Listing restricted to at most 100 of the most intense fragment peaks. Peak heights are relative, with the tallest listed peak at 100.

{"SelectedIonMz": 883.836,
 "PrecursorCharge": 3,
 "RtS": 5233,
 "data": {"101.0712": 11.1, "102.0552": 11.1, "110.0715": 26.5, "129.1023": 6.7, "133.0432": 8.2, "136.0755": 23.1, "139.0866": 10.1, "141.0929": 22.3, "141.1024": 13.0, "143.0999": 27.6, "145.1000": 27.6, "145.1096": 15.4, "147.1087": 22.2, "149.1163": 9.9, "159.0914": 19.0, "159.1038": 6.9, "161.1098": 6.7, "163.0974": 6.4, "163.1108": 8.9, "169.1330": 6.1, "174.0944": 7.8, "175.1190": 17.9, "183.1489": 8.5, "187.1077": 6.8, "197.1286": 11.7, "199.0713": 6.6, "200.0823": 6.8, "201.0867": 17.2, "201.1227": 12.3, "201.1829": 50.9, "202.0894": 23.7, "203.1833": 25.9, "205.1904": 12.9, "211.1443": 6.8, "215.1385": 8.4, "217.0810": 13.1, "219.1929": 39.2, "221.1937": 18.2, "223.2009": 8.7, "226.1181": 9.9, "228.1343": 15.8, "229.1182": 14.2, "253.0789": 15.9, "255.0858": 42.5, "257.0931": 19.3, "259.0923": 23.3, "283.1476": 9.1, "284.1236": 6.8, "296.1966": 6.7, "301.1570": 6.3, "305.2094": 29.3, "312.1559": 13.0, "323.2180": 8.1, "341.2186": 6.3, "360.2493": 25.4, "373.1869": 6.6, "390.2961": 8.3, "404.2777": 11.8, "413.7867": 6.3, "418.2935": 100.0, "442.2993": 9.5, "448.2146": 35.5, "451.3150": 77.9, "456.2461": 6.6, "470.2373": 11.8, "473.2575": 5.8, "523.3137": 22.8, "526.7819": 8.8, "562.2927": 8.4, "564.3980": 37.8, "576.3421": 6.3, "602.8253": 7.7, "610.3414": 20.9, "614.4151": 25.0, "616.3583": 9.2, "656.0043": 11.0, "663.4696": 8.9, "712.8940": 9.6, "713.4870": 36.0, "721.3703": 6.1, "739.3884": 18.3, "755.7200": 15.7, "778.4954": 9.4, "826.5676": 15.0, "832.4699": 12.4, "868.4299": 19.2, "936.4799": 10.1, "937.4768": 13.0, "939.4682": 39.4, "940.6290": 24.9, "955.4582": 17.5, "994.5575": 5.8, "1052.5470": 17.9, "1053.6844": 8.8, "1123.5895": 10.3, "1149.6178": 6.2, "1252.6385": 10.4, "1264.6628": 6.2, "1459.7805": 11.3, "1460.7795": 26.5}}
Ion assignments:
451.32  y1
564.40  y2
663.47  y3
778.50  y4
994.56  y6
418.29  b1
614.42  b3
713.49  b4
826.57  b5
1053.68  b8
390.30  a1
228.13  internal IGG
296.20  internal PVV
341.22  internal IGGL
102.06  immonium E
133.04  immonium C(cam)
305.21  whole tag
Top hit: [+304.2054]-LPVVIGGLLDVDC[+57.0215]SEDVIK[+304.2054]
Match confidence: almost certain
Modifications: an iTRAQ 8-plex tag on the N-terminus, carbamidomethylation on C13 and an iTRAQ 8-plex tag on K19; Elemental formula: C104[13C]14H201N27[15N]2O36S; Share of listed intensity explained: 25%; Backbone bonds with an ion: 10 of 18; Source protein: Clathrin heavy chain 1 (CLTC, Q00610); Residues whose order the peaks leave open: P2-V3, G6-L8, L9-C13, S14-E15

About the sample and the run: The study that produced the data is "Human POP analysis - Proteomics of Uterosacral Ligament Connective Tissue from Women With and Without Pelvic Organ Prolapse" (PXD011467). Source organism: Homo sapiens. Sample conditions: material: uterosacral ligament connective tissue. The protease here was trypsin. These spectra were measured on Q Exactive.